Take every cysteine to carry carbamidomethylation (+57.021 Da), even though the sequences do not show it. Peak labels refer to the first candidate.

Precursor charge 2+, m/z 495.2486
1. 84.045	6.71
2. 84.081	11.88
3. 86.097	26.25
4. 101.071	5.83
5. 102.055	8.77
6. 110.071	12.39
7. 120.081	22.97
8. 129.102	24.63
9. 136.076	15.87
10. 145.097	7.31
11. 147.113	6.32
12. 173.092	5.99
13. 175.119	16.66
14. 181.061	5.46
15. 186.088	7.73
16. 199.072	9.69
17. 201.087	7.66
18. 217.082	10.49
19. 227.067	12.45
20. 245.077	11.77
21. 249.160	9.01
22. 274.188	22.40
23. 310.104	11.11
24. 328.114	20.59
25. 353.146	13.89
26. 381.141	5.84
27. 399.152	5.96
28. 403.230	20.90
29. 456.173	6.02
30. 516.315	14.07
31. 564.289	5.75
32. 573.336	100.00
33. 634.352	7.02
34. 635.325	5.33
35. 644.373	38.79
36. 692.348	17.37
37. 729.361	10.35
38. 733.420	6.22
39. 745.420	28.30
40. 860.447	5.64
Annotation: y(1) 175.119 | y(5) 644.373 | y(6) 745.420 | y(7) 860.447 | b(2) 245.077 | b(2)-H2O 227.067 | b(3)-H2O 328.114 | a(1) 102.055 | a(2) 217.082 | immonium E-H2O 84.045 | immonium L/I 86.097
Possible identities:
  EN[Deamidated]TNIELR (99%)
PTMs: deamidation on N2 | Chemical formula: C40H68N12O17 | Precursor mass error: +0.1 ppm | Observed mass: 988.483 Da

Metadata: The sample derives from Borreliella burgdorferi. Sample conditions: run type: fraction series; strain: B31-5A4; extract: total proteome, high pH reversed-phase fractionation; fraction: fraction 5.